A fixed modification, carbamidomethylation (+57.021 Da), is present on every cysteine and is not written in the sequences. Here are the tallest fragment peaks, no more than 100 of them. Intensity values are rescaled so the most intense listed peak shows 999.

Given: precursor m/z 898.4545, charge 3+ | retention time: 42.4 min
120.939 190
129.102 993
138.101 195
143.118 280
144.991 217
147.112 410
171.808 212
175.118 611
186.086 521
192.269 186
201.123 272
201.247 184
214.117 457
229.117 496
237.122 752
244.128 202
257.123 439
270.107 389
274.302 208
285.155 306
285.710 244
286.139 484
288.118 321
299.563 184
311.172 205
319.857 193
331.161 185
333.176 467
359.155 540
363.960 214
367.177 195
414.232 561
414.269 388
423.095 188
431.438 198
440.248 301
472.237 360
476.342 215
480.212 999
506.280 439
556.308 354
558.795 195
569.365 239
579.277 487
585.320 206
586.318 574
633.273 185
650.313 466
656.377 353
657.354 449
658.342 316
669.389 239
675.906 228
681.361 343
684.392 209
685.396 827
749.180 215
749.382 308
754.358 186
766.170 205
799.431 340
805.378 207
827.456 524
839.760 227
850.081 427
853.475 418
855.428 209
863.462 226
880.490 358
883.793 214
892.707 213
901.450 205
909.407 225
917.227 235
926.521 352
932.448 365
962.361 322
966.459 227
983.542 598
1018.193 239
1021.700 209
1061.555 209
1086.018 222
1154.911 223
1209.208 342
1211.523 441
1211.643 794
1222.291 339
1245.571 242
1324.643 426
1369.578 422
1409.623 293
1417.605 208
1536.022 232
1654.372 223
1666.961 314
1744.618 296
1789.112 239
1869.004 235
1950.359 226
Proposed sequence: ASEAIKGAVVGIDLGTTNSCVAVM(ox)EGK
ID confidence: 99%
Modifications: oxidation on M24
Mass error: +0.2 ppm
Intensity explained: 35%
Protein's organism: Homo sapiens
Order not shown by the fragments: A1-E3, K6-G7, A8-V9, I12-D13, G15-T16, T17-S19, E25-G26
Peaks accounted for:
m/z 147.112: y1
m/z 333.176: y3
m/z 480.212: y4
m/z 579.277: y5
m/z 650.313: y6
m/z 749.382: y7
m/z 909.407: y8
m/z 1211.523: y11
m/z 1369.578: y13
m/z 288.118: b3
m/z 359.155: b4
m/z 472.237: b5
m/z 657.354: b7
m/z 827.456: b9
m/z 414.232: b9++
m/z 926.521: b10
m/z 983.542: b11
m/z 1211.643: b13
m/z 129.102: y1-H2O
m/z 586.318: y6-CH4SO
m/z 932.448: y9-CH4SO
m/z 270.107: b3-H2O
m/z 331.161: a4
m/z 286.139: GID internal

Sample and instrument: Sample origin: Homo sapiens. Recorded for this sample: clinical group: histologically normal; time: fetal; material: testis; extract: basic reversed-phase peptide fractionation; method: basic reversed-phase fractionation, LTQ Orbitrap Elite; fraction: 28. Which fragmentation method? HCD.